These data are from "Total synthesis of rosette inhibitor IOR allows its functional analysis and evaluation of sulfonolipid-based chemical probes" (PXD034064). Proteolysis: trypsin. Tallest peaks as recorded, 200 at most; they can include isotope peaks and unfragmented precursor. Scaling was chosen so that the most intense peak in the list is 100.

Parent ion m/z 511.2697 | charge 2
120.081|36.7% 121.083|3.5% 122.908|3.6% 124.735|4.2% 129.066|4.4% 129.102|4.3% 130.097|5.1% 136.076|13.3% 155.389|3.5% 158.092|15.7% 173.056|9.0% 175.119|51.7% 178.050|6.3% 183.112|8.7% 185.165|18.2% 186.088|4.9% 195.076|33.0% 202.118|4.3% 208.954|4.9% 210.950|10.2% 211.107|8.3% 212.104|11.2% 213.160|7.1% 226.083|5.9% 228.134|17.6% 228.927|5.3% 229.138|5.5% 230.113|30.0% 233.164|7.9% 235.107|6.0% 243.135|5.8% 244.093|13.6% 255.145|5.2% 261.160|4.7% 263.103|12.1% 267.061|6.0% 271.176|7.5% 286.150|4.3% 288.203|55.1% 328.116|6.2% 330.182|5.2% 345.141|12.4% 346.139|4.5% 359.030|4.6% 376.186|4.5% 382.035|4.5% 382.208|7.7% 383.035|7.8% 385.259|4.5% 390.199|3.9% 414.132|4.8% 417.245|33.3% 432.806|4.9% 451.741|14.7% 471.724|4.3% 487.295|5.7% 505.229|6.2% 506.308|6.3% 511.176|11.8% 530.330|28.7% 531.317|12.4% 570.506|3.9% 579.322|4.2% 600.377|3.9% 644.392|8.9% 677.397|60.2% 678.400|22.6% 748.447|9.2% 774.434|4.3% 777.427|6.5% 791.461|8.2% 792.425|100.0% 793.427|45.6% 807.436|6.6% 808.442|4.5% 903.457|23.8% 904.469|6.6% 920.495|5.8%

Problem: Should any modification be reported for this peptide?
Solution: None to report.

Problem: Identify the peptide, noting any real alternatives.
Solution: TQDFIELR, 0.99

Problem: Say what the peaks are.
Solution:
175.119	y1
288.203	y2
417.245	y3
530.330	y4
677.397	y5
792.425	y6
230.113	b2
345.141	b3
158.092	y1-NH3
271.176	y2-NH3
903.457	y7-NH3
451.741	y7-H2O^2
212.104	b2-H2O
328.116	b3-NH3
202.118	a2
233.164	FI-CO internal
235.107	DF-CO internal
243.135	IE internal
244.093	QD internal
261.160	FI internal
263.103	DF internal
376.186	DFI internal
390.199	FIE internal
505.229	DFIE internal
120.081	imm F
121.083	imm F+i
678.400	y5+i
793.427	y6+i